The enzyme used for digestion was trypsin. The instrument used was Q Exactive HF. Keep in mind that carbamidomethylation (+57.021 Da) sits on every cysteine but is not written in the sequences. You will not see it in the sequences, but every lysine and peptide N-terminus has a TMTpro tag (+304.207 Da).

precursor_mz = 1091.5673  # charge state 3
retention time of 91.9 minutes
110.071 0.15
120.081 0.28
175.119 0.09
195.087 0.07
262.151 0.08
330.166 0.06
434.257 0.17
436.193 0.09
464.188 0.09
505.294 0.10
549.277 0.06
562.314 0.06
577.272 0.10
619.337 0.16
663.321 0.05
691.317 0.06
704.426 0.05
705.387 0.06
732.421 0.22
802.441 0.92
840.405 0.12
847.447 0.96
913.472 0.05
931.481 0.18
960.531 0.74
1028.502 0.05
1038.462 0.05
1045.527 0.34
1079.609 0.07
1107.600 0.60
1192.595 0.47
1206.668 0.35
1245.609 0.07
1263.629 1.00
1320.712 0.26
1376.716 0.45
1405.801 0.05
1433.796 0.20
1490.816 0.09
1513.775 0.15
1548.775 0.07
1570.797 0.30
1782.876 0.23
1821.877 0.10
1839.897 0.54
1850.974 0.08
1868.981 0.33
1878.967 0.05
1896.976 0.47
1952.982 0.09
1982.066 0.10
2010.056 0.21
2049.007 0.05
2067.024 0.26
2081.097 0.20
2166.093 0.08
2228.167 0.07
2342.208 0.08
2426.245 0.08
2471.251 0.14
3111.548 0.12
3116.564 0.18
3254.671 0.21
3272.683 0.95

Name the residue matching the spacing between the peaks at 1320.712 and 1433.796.
Spacing 113.084 -> leucine or isoleucine (L/I), residue mass 113.084.

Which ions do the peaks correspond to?
| m/z | ion |
|---|---|
| 175.119 | y1 +R |
| 262.151 | y2 +S |
| 705.387 | y7 |
| 802.441 | y8 +P |
| 931.481 | y9 +E |
| 1045.527 | y10 +N |
| 1192.595 | y11 +F |
| 1263.629 | y12 +A |
| 1376.716 | y13 +I |
| 1513.775 | y14 +H |
| 1570.797 | y15 +G |
| 1782.876 | y17 +PD |
| 1839.897 | y18 +G |
| 1952.982 | y19 +I |
| 2067.024 | y21 +GG |
| 2166.093 | y22 +V |
| 2426.245 | y24 +LF |
| 434.257 | b1 +E |
| 505.294 | b2 +A |
| 562.314 | b3 +G |
| 619.337 | b4 +G |
| 732.421 | b5 +I |
| 847.447 | b6 +D |
| 960.531 | b7 +L |
| 1107.600 | b8 +F |
| 1206.668 | b9 +V |
| 1320.712 | b11 +GG |
| 1433.796 | b12 +I |
| 1490.816 | b13 +G |
| 1896.976 | b17 |
| 2010.056 | b18 +I |
| 2081.097 | b19 +A |
| 2228.167 | b20 +F |
| 2342.208 | b21 +N |
| 2471.251 | b22 +E |
| 913.472 | y9-H2O |
| 1028.502 | y10-NH3 |
| 1821.877 | y18-H2O |
| 2049.007 | y21-H2O |
| 1878.967 | b17-H2O |
| 704.426 | a5 |
| 1079.609 | a8 |
| 1405.801 | a12 |
| 1868.981 | a17 |
| 1982.066 | a18 |
| 3272.683 | precursor |
| 195.087 | int GH |
| 110.071 | imm(H) |
| 120.081 | imm(F) |

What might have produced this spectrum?
EAGGIDLFVGGIGPDGHIAFNEPGSSLVSR
Match confidence: near certain